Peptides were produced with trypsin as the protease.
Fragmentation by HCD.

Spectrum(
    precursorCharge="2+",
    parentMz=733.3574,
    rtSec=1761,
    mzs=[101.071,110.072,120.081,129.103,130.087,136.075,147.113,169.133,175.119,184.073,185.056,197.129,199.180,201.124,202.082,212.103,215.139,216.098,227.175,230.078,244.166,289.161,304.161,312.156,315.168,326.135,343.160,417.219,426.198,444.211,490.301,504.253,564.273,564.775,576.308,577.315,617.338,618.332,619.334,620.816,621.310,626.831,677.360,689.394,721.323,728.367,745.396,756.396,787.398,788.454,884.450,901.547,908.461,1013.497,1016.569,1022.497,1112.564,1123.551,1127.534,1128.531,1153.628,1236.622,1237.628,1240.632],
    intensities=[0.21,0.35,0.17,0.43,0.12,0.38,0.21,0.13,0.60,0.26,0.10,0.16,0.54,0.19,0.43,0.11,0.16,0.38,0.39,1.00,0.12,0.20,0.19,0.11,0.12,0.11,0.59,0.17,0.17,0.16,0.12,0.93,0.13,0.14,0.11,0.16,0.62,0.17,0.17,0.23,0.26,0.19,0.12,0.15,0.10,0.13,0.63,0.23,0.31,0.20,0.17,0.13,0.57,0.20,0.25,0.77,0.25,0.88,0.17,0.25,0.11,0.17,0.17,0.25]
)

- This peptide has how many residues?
  12 residues.

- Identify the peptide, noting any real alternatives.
  NDLTNYQISQNR
Assignment confidence: very high

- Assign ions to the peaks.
  b2 230.078 | y4 504.253 | y9 1123.551 | y8 1022.497 | y6 745.396 | y5 617.338 | y1 175.119 | b3 343.160 | y7 908.461 | a2 202.082 | internal TN 216.098 | Imm-Y 136.075 | Imm-Q 101.071 | y2 289.161 | internal IS 201.124 | y10 iso1 1237.628 | b4-18 426.198 | y10 1236.622 | y3 417.219 | internal LT 215.139 | b4 444.211 | internal LT-18 197.129 | y6-17 728.367 | a3 315.168 | b3-17 326.135 | b6 721.323

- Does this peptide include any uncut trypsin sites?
  No, none.

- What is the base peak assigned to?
  Assignment for m/z 230.078: b2, i.e. the first 2 residues (ND), charge 1+.

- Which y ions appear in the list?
  y1, y2, y3, y4, y5, y6, y7, y8, y9 and y10.

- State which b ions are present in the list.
  b2, b3, b4 and b6.